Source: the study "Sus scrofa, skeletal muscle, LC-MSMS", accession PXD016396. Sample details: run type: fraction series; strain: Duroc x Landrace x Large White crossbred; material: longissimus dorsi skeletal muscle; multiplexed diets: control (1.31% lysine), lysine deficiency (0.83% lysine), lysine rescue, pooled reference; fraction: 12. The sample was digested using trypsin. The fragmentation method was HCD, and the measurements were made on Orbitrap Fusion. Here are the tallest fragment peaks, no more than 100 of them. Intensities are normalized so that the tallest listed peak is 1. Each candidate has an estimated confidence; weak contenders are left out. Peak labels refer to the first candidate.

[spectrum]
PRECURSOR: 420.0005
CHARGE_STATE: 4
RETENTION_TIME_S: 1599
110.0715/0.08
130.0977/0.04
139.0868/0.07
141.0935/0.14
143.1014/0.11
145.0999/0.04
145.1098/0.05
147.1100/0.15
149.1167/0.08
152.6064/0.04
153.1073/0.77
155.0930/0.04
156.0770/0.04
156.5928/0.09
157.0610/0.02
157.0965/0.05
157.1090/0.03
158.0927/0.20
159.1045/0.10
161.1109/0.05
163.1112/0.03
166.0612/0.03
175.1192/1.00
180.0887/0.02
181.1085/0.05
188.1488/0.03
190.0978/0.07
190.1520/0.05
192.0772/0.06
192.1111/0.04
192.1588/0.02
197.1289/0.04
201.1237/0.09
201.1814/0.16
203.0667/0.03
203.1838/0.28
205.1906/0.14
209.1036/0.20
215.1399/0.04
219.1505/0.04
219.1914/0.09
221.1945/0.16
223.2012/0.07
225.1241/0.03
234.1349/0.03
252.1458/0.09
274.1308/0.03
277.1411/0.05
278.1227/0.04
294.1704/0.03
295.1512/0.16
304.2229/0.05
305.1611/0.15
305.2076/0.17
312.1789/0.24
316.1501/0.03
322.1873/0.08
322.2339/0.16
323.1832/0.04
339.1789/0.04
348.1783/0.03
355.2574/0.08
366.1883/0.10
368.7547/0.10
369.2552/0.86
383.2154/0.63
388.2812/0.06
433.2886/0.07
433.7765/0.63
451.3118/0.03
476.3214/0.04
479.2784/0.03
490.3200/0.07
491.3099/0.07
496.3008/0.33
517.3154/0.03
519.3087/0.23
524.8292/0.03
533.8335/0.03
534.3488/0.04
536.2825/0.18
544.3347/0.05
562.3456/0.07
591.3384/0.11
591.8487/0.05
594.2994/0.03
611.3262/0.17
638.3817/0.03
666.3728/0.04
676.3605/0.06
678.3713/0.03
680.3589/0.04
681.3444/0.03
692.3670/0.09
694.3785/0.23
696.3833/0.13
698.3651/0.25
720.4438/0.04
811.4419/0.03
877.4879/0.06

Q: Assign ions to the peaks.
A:
- y1+, 175.1192
- y2+, 312.1789
- y2++, 156.5928
- y3+, 383.2154
- y3++, 192.1111
- y4+, 496.3008
- y5+, 611.3262
- y6+, 698.3651
- y7+, 811.4419
- b1++, 369.2552
- b2++, 433.7765
- b3++, 490.3200
- b4++, 533.8335
- y1-H2O+, 157.1090
- y1-NH3+, 158.0927
- y2-NH3+, 295.1512
- y3-NH3+, 366.1883
- y4-NH3+, 479.2784
- y5-NH3+, 594.2994
- y6-H2O+, 680.3589
- y6-NH3+, 681.3444
- b4-H2O++, 524.8292
- AH-CO internal, 181.1085
- LS internal, 201.1237
- SD internal, 203.0667
- AH internal, 209.1036
- LSD internal, 316.1501
- IAH internal, 322.1873
- immonium H, 110.0715

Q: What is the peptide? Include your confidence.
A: (+304.21)-K(+304.21)ELSDIAHR - 0.99